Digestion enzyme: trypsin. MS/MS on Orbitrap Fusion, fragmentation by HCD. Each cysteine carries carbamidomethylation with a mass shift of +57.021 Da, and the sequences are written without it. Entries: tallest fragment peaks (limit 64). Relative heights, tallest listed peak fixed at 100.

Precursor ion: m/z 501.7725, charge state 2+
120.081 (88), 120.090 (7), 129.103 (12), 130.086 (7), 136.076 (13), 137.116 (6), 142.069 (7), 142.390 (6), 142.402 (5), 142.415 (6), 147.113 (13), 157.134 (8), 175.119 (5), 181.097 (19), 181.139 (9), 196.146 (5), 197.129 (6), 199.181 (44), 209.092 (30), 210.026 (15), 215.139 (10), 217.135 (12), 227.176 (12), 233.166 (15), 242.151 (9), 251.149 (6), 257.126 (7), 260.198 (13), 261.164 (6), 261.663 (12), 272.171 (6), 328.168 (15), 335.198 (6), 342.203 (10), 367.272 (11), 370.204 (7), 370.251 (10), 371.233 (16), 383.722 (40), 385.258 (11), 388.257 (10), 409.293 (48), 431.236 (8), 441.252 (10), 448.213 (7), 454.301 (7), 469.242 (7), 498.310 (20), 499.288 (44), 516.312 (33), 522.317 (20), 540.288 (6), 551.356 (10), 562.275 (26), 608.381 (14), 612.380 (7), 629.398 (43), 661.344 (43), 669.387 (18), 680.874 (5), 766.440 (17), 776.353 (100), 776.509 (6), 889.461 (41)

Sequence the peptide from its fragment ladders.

Precursor: m/z 501.7725; charge: 2+; neutral mass: 1001.530 Da.

y ions in order from the C-terminus, measured from water plus a proton (19.018):
y1 181.139: +162.121 = R(+6.02)
y3 431.236: +250.097 = a mass that would fit S + Y
y4 562.275: +131.039 = M
y5 661.344: +99.069 = V
y7 889.461: +228.117 = a mass that would fit D + L/I, or E + V
From the last y ion to the whole peptide (MH+): 113.08 = L/I

The b ladder begins at 1.007 (a proton) and is read from the N-terminus:
b2 227.176: +226.169 = possibly L/I + L/I
b3 342.203: +115.027 = D

From b 227.176, y 889.461 and the neutral mass: 113.09 = L/I

From these steps alone: LLDVM[250.097 Da]R(+6). Leu and Ile weigh the same, so both are written L.

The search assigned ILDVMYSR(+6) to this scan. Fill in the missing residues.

- YS: calculated 250.095, observed 250.097
Peptide mass: 1001.531 Da (calculated).

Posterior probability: 0.99
Identified fragments:
  136.08 immonium Y
  181.14 y_1
  199.18 a_2
  227.18 b_2
  342.20 b_3
  431.24 y_3
  562.28 y_4
  661.34 y_5
  889.46 y_7